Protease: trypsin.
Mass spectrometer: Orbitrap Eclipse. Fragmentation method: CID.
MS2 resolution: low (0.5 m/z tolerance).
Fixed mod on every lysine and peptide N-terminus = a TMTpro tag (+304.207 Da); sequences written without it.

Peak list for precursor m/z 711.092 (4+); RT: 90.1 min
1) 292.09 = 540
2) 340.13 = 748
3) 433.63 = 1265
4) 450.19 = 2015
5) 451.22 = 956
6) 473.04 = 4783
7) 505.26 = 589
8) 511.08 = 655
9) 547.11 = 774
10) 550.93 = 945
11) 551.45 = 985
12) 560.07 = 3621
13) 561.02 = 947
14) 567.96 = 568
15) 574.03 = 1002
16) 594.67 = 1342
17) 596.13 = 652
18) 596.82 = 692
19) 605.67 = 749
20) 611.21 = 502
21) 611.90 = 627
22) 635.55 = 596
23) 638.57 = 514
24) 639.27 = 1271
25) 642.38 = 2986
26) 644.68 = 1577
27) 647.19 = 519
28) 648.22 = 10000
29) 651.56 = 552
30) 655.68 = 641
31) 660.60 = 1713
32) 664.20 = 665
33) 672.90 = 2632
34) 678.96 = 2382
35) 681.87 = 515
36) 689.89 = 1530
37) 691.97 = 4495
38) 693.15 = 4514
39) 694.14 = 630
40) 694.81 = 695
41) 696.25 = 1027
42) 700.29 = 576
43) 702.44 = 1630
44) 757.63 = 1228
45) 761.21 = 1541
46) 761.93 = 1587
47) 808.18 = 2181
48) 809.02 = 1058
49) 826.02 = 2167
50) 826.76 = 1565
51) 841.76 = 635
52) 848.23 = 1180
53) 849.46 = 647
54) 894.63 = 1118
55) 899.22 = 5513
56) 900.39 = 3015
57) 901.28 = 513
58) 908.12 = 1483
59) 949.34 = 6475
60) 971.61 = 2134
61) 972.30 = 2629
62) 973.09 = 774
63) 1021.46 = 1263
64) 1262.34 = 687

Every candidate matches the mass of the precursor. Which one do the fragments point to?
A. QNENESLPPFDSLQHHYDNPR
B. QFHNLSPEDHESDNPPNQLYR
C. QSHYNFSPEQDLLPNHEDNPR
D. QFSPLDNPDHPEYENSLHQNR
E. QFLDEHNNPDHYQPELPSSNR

E: QFLDEHNNPDHYQPELPSSNR. Per candidate, the matched b and y ions number 4 for A, 6 for B, 3 for C, 8 for D and 22 for E.

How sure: 99%
Ions assigned:
b13+++: 648.22
y8+: 899.22
b3+: 693.15
y5+: 560.07
y8+ isotope: 900.39
b13++: 972.30
b4+: 808.18
b11++: 826.02
y8++: 450.19
y13-H2O++ or b16+++: 761.21
b12++: 908.12
b7++: 594.67
b10++: 757.63
b4+ isotope: 809.02
y5+ isotope: 561.02
y11++: 664.20
b3+ isotope: 694.14
b9++: 700.29
b8++: 651.56